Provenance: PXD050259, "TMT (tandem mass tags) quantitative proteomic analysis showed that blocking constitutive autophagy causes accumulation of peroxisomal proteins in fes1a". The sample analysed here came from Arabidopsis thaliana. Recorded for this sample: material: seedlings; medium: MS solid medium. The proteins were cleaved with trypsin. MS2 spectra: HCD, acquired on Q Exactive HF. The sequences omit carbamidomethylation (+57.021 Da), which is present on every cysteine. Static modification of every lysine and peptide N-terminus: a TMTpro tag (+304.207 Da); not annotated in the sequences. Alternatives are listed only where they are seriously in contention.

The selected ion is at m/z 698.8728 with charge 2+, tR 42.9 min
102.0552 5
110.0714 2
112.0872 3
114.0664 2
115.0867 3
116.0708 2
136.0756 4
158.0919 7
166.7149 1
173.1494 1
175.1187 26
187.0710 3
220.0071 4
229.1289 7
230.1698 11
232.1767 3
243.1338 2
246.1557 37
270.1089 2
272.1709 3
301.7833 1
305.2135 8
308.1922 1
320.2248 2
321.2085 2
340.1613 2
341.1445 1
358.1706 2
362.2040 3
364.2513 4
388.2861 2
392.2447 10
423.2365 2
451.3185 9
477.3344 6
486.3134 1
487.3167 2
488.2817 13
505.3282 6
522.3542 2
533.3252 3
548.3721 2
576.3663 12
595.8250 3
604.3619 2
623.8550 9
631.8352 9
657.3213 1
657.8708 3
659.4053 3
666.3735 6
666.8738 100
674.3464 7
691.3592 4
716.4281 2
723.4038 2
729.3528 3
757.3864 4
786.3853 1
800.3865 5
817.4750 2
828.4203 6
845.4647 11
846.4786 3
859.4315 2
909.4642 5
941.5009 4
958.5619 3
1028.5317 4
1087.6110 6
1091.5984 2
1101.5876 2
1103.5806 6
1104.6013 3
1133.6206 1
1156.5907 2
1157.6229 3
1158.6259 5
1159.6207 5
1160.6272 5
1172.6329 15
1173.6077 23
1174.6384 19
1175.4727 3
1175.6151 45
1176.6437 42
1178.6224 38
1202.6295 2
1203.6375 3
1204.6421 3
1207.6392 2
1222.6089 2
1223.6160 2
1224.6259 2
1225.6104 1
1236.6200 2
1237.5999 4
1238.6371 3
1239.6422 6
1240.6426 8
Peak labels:
175.1187 → y1 +R
246.1557 → y2 +A
488.2817 → y4 +LE
674.3464 → y6 +GE
392.2447 → b1 +S
505.3282 → b2 +L
576.3663 → b3 +A
723.4038 → b4 +M(ox)
909.4642 → b6 +GE
158.0919 → y1-NH3
229.1289 → y2-NH3
358.1706 → y3-NH3
657.3213 → y6-NH3
757.3864 → y7-CH4SO
828.4203 → y8-CH4SO
941.5009 → y9-CH4SO
487.3167 → b2-H2O
659.4053 → b4-CH4SO
716.4281 → b5-CH4SO
845.4647 → b6-CH4SO
1158.6259 → b9-CH4SO
364.2513 → a1
477.3344 → a2
548.3721 → a3
666.8738 → precursor-CH4SO++
102.0552 → imm E
112.0872 → imm R-NH3
305.2135 → whole tag
1159.6207 → b9-CH4SO M+1
1160.6272 → b9-CH4SO M+2
Ranked matches:
- SLAM(ox)GELEAR | 0.99
PTMs: oxidation on M4
Monoisotopic mass: 1395.7353 Da
Bond coverage: 7 of 9
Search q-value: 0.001